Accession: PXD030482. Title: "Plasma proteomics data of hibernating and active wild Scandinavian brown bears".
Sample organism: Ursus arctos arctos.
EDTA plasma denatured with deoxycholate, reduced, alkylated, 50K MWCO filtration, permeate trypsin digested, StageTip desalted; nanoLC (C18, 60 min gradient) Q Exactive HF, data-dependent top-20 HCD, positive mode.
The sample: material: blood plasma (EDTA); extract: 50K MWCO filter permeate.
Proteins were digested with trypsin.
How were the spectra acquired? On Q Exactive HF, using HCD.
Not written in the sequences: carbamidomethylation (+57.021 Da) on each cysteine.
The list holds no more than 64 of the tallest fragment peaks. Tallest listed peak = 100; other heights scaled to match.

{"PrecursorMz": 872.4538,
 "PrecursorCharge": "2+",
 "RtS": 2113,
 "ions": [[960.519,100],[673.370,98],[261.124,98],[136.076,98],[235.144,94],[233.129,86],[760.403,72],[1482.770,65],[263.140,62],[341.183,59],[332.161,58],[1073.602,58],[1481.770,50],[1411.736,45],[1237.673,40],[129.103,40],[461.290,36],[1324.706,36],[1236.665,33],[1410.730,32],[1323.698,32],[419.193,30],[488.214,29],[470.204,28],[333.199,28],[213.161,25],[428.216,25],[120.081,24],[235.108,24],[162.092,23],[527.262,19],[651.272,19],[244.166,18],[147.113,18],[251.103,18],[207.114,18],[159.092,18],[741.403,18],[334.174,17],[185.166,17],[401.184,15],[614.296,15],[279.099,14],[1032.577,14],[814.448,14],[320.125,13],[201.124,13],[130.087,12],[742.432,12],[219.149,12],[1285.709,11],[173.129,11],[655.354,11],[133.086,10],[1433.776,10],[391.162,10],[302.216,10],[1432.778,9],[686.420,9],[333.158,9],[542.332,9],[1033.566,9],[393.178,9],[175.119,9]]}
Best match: YVASSYLSLSPDKWK (99%)
Modified residues: none | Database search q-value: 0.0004
Labelled peaks:
960.519 y_8+
673.370 y_5+
136.076 immonium Y
235.144 a_2+
760.403 y_6+
1482.770 y_13+ isotope
263.140 b_2+
341.183 int. PDK
1073.602 y_9+
1481.770 y_13+
1411.736 y_12+ isotope
1237.673 y_10+ isotope
129.103 y_1-H2O+
461.290 y_3+
1324.706 y_11+ isotope
1236.665 y_10+
1410.730 y_12+
1323.698 y_11+
428.216 int. SPDK
527.262 int. PDKW
147.113 y_1+
251.103 int. SY
159.092 immonium W
334.174 b_3+
201.124 int. LS
130.087 y_1-NH3+
173.129 int. LS-CO
655.354 y_5-H2O+